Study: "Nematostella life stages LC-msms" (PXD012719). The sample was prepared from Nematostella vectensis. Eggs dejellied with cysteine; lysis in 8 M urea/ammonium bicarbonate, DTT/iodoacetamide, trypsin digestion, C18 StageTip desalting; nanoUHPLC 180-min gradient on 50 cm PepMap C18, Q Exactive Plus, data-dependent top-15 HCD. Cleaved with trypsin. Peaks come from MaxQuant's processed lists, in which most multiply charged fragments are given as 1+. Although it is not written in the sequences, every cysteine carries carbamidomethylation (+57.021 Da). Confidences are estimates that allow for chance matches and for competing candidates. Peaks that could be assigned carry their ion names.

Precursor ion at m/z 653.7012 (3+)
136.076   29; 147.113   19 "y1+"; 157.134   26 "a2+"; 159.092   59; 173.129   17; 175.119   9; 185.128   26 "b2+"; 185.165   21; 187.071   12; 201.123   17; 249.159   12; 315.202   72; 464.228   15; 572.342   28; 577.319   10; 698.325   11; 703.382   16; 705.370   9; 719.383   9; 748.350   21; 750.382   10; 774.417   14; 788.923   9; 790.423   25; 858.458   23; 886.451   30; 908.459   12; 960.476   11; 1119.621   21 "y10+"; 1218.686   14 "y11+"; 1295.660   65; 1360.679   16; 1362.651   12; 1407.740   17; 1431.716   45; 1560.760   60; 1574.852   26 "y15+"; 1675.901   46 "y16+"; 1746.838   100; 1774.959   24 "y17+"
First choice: ALVTGGEIVSTFGRPDLVK
Probability: 0.80